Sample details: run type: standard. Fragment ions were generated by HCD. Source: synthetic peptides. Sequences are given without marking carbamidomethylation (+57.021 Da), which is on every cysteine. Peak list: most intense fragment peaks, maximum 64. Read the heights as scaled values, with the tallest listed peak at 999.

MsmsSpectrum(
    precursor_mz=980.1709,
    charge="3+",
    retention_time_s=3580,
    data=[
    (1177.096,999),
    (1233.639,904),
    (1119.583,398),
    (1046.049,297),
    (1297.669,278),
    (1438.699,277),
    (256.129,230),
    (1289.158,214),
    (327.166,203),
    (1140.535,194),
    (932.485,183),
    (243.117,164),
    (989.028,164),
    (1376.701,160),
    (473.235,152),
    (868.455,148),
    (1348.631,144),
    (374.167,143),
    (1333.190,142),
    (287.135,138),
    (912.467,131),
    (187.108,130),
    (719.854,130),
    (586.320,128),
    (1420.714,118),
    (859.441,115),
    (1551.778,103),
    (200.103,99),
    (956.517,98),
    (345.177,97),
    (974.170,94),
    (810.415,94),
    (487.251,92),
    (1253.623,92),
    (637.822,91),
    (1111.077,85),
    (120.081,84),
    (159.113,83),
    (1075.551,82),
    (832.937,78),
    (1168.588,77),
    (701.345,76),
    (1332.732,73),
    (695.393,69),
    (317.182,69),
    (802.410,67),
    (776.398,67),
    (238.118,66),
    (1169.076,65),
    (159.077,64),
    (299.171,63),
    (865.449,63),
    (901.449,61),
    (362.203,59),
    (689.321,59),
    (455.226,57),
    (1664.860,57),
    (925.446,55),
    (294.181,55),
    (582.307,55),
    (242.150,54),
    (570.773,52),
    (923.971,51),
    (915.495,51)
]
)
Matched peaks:
ion	m/z
y2 +FK	294.18
y4 +CK	582.31
y5 +L	695.39
y6 +D	810.42
y7 +D	925.45
y9 +SQ	1140.54
y9 2+	570.77
y10 +L	1253.62
y12 +GQ	1438.70
y12 2+	719.85
y13 +L	1551.78
y13 2+	776.40
y14 +L	1664.86
y14 2+	832.94
y15 2+ +A	868.46
y16 2+ +Q	932.49
y17 2+ +L	989.03
y18 2+ +N	1046.05
y19 2+ +F	1119.58
y20 2+ +D	1177.10
y21 2+ +L	1233.64
y22 2+ +Q	1297.67
y23 2+ +A	1333.19
y24 2+ +S	1376.70
b2 +VS	187.11
b4 +SA	345.18
b5 +Q	473.24
b6 +L	586.32
b7 +D	701.35
b10 +FNL	1075.55
y16-NH3 2+	923.97
y19-NH3 2+	1111.08
y20-NH3 2+	1168.59
y22-NH3 2+	1289.16
b3-H2O	256.13
b4-H2O	327.17
b5-H2O	455.23
a2	159.11
a4	317.18
precursor-H2O 3+	974.17
internal-SA	159.08
internal-AQ	200.10
internal-QL	242.15
internal-SAQ	287.14
internal-LGQ	299.17
internal-SSAQ	374.17
imm(F)	120.08
Match: VSSAQLDFNLQALLGQLSQDDLCKFK, 0.99
Mods: only the fixed ones; Calculated mass: 2937.4906 Da; Cleavages seen: 20 of 25